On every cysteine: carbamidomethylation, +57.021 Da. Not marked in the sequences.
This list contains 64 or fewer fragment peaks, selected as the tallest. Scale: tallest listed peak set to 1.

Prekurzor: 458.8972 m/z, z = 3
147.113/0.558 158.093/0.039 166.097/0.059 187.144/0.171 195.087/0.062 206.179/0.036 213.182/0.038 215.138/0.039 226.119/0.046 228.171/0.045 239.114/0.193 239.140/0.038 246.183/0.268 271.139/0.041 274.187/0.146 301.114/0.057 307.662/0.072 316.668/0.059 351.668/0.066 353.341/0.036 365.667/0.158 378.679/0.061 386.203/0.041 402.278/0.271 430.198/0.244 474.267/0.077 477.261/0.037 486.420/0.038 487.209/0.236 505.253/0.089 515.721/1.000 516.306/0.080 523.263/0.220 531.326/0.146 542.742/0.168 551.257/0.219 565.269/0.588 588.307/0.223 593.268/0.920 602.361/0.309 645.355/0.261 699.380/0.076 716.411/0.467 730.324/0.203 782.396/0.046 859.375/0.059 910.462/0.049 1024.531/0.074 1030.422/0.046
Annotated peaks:
m/z 147.113: y1 +K
m/z 246.183: y2 +V
m/z 402.278: y4 +GV
m/z 516.306: y5 +N
m/z 645.355: y6 +E
m/z 430.198: b4
m/z 593.268: b5 +Y
m/z 730.324: b6 +H
m/z 365.667: b6(2+)
m/z 859.375: b7 +E
m/z 487.209: b8(2+) +N
m/z 1030.422: b9 +G
m/z 515.721: b9(2+)
m/z 228.171: y2-H2O
m/z 565.269: a5
m/z 271.139: int. NGV
m/z 301.114: int. ENG
Top candidate: RESGYHENGVVK, 0.99
Calculated monoisotopic mass: 1373.6688 Da; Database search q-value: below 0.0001; Protein match: Translocating chain-associated membrane protein 2 (TRAM2, Q15035); Protein's organism: Homo sapiens; Precursor neutral mass: 1373.670 Da; Residues the ladder does not order: R1-G4

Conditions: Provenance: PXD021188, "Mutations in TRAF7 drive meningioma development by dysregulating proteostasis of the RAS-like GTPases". The specimen is from Homo sapiens. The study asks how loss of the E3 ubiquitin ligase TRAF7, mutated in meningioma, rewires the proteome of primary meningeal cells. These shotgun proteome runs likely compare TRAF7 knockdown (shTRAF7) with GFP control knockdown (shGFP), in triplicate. Sample details: material: primary meningeal cells; extract: tryptic digest, total proteome. For digestion, trypsin was used. MS used: Q Exactive HF.